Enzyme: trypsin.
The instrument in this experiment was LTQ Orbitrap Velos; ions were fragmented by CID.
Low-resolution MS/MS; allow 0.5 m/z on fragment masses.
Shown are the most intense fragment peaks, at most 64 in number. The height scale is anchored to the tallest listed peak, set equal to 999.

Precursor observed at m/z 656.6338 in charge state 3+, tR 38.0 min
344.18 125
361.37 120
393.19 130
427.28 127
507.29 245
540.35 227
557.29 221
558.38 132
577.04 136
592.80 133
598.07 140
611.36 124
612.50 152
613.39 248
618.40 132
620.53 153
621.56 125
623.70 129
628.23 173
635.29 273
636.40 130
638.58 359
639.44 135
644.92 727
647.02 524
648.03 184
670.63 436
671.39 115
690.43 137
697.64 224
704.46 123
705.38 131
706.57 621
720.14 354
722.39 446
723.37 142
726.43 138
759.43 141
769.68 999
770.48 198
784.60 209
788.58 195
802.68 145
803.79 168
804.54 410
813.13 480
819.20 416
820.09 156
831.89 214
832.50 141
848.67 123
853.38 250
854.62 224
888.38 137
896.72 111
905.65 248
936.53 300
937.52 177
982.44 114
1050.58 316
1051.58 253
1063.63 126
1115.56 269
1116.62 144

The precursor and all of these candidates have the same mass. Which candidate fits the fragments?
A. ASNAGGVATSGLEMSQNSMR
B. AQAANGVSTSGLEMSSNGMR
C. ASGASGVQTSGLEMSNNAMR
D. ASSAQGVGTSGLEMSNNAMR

ASNAGGVATSGLEMSQNSMR, candidate A. In terms of matched b and y ions, the counts are 20 for A, 2 for B, 4 for C and 2 for D.

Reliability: 99%
Peak assignments: y3+ = 393.19; y4+ = 507.29; y5+ = 635.29; y6+ = 722.39; y7+ = 853.38; y7++ = 427.28; y8+ = 982.44; y10++ = 577.04; y11++ = 620.53; y12++ = 670.63; y13++ = 706.57; y15++ = 784.60; y16++ = 813.13; y17++ = 848.67; y18++ = 905.65; b4+ = 344.18; b7+ = 557.29; b8+ = 628.23; b13+ = 1115.56; b17++ = 788.58; b18++ = 831.89; y5+ isotope = 636.40; y6+ isotope = 723.37; b13+ isotope = 1116.62